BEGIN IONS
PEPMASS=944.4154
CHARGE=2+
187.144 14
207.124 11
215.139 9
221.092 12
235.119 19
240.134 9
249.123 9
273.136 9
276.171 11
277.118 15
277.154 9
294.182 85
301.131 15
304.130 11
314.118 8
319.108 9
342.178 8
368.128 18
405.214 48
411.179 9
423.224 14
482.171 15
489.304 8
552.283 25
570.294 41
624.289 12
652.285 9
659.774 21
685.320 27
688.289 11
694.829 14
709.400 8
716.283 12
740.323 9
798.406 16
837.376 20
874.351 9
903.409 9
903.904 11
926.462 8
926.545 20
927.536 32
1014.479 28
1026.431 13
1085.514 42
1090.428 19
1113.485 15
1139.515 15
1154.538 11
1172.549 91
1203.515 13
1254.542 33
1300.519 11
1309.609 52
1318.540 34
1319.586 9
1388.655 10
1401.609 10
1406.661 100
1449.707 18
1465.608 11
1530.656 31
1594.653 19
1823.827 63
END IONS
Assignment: YGM[Oxidation]NPHSASEIDFEFK
Match probability: 0.99
Mods: oxidation on M3
Elemental formula: C84H118N20O28S
Theoretical neutral mass: 1886.8145 Da
Matched intensity: 76%
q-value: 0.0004
Protein match: Acetyl-CoA carboxylase (ACC1, Q00955)
Protein positions: 422-437
Protein's organism: Saccharomyces cerevisiae
Cleavage: one end was not made by the enzyme
Order taken from the database: Y1-G2, S9-E10, F15-K16
Peak labels:
294.182 y2
423.224 y3
570.294 y4
685.320 y5
798.406 y6
1014.479 y8
1085.514 y9
1172.549 y10
1309.609 y11
1406.661 y12
221.092 b2
368.128 b3
482.171 b4
716.283 b6
874.351 b8
1090.428 b10
1203.515 b11
1318.540 b12
659.774 b12²⁺
1465.608 b13
1594.653 b14
276.171 y2-H2O
277.154 y2-NH3
405.214 y3-H2O
552.283 y4-H2O
1154.538 y10-H2O
1388.655 y12-H2O
694.829 y12-H2O²⁺
304.130 b3-CH4SO
652.285 b6-CH4SO
1026.431 b10-CH4SO
1139.515 b11-CH4SO
1254.542 b12-CH4SO
1300.519 b12-H2O
1401.609 b13-CH4SO
1530.656 b14-CH4SO
688.289 a6
207.124 internal PH-CO
235.119 internal PH
249.123 internal FE-CO
277.118 internal FE
319.108 internal GM[Oxidation]N

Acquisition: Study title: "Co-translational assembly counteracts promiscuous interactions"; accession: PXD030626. Biological source: Saccharomyces cerevisiae. The study asks whether structural motifs in yeast nucleoporins drive co-translational assembly of nuclear pore subcomplexes. Quantitative mass spectrometry of StrepII-tagged Nsp1 pull-downs compared complex composition between Nup57 wild-type and Nup57 mutant strains (alpha-beta domain deletion and CCS1 chimeras with Nup82). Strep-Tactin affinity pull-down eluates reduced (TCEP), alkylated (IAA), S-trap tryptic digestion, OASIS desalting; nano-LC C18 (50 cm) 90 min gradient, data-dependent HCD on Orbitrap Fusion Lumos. Sample details: material: affinity pull-down eluate. Cleaved with trypsin. Instrument of acquisition: Orbitrap Fusion Lumos. Note that fragments of known charge are reported as if singly charged.